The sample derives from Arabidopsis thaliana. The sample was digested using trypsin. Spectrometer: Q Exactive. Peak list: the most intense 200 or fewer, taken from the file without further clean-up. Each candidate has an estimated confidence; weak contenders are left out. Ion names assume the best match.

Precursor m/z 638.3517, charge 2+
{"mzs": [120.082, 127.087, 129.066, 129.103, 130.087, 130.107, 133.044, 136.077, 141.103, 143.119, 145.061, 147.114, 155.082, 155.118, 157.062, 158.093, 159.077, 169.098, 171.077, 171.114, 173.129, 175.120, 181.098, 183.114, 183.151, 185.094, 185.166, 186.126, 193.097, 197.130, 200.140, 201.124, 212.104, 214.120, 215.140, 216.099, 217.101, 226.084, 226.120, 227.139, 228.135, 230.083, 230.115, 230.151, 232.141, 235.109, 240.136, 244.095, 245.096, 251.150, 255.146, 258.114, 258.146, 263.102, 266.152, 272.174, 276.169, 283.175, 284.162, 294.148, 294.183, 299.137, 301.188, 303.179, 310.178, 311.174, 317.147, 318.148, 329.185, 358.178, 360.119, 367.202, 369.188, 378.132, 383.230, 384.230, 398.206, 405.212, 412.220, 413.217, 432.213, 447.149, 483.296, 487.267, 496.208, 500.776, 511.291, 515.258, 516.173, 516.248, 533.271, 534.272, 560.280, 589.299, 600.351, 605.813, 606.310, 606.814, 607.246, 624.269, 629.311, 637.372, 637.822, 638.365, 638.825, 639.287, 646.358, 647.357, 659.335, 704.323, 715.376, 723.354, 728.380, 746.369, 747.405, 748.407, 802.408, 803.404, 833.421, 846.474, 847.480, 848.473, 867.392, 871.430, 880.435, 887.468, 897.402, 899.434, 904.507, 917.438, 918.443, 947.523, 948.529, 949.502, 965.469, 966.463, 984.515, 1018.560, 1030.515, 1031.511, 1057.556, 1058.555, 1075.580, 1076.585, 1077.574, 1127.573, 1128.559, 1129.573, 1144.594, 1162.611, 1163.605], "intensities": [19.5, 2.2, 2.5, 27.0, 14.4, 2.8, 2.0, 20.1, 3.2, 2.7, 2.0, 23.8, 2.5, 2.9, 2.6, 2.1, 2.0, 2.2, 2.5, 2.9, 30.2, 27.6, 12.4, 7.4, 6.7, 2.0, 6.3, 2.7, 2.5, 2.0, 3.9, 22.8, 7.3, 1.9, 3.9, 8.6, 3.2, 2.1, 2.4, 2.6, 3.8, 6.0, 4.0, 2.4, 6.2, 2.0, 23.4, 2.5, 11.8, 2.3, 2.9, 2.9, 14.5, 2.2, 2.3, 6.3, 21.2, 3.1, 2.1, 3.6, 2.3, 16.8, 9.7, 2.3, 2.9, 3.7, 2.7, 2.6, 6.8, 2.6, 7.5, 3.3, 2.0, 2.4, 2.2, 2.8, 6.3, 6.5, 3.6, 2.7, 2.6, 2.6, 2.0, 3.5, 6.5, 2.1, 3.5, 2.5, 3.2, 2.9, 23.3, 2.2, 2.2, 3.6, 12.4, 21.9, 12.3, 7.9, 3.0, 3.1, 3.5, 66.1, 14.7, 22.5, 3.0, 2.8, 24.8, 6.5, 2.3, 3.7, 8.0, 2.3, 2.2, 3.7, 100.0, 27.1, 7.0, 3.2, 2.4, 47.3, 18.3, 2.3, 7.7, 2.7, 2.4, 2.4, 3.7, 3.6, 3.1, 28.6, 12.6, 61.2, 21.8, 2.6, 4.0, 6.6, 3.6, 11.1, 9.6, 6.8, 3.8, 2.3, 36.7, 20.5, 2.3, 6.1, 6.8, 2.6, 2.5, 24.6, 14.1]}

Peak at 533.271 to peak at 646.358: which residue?
Peak-to-peak difference 113.087; matches leucine or isoleucine (L/I), residue mass 113.084.

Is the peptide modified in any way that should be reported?
No, none to report.

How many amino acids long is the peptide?
12 amino acid residues.

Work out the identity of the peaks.
175.120 = y1; 276.169 = y2; 405.212 = y3; 533.271 = y4; 646.358 = y5; 747.405 = y6; 846.474 = y7; 947.523 = y8; 1018.560 = y9; 1075.580 = y10; 1162.611 = y11; 201.124 = b2; 258.146 = b3; 329.185 = b4; 158.093 = y1-NH3; 515.258 = y4-H2O; 516.248 = y4-NH3; 500.776 = y9-H2O^2+; 1144.594 = y11-H2O; 183.114 = b2-H2O; 240.136 = b3-H2O; 311.174 = b4-H2O; 412.220 = b5-H2O; 511.291 = b6-H2O; 173.129 = a2; 230.151 = a3; 301.188 = a4; 129.066 = internal-GA; 145.061 = internal-SG; 197.130 = internal-TI-H2O; 212.104 = internal-GAT-H2O; 215.140 = internal-TI; 216.099 = internal-SGA; 230.115 = internal-GAT; 317.147 = internal-SGAT; 217.101 = internal-SGA 13C; 534.272 = y4 13C; 647.357 = y5 13C; 748.407 = y6 13C; 847.480 = y7 13C; 948.529 = y8 13C; 1076.585 = y10 13C; 1163.605 = y11 13C

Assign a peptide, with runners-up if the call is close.
LSGATVTIQETR - 99%

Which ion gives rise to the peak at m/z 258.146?
m/z 258.146 is b3: the first 3 residues (LSG), charge 1+.

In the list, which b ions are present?
b2, b3 and b4.

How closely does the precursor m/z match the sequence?
The theoretical m/z is 638.3488, which gives an error of +4.6 ppm.

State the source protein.
Flowering locus K homology domain (FLK, Q9SR13), residues 486 to 497; it is shared, with other genes numbering 4.